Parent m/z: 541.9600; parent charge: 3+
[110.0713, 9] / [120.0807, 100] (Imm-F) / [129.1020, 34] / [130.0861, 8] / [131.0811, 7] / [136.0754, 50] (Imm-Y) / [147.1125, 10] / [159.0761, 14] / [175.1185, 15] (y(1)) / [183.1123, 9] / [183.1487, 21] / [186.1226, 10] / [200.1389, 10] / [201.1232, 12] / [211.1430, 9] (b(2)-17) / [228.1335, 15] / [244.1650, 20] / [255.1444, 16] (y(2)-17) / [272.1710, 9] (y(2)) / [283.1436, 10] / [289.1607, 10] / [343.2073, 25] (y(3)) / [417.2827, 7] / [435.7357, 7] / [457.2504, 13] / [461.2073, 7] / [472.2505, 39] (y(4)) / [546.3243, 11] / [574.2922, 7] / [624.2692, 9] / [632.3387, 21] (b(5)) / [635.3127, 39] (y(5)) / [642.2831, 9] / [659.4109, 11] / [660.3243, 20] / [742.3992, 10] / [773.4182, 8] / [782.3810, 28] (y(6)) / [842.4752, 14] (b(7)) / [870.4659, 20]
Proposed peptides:
1. KVFQEPLFYEAPR, probability 0.90
Calculated mass: 1622.8457 Da; Error: +7.7 ppm; Organism: Homo sapiens

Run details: Material from Homo sapiens was analysed. Sample details: material: urine; clinical group: healthy; extract: protein fraction (ultrafiltration retentate, digested); fraction: fraction 6; method: LC-MS/MS, Q Exactive. For these spectra the fragmentation method was HCD.